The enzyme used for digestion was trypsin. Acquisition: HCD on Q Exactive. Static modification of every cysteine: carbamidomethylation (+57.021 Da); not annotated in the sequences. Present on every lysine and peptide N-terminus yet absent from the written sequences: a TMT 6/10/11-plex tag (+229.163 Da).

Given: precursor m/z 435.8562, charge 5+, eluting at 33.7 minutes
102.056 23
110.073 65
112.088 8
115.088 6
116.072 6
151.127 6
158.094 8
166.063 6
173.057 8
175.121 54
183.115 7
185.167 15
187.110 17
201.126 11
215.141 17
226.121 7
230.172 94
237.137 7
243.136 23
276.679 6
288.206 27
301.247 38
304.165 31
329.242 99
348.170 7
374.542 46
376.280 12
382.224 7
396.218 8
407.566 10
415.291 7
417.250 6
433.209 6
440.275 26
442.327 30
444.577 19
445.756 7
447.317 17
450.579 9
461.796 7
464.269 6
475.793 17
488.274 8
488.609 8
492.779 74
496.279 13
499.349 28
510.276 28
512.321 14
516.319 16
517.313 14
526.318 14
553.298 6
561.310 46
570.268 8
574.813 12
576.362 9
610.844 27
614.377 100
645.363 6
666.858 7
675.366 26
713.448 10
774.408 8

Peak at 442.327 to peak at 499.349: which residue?
The match is glycine (G): gap 57.022, residue mass 57.021.

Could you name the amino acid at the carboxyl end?
Arginine (R)

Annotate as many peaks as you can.
175.12 (y1); 304.17 (y2); 433.21 (y3); 570.27 (y4); 464.27 (y5(2+)); 492.78 (y6(2+)); 561.31 (y7(2+)); 374.54 (y7(3+)); 610.84 (y8(2+)); 407.57 (y8(3+)); 675.37 (y9(2+)); 450.58 (y9(3+)); 488.27 (y10(3+)); 329.24 (b1); 442.33 (b2); 499.35 (b3); 614.38 (b4); 713.45 (b5); 158.09 (y1-NH3); 666.86 (y9-NH3(2+)); 301.25 (a1); 173.06 (internal-GD); 215.14 (internal-IE-CO); 237.14 (internal-VH); 243.14 (internal-IE); 415.29 (internal-GK); 102.06 (imm E); 110.07 (imm H); 112.09 (imm R-NH3); 230.17 (intact tag); 488.61 (y10(3+)+i)

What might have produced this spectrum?
1) VLGDVIEVHGKHEER, probability 0.99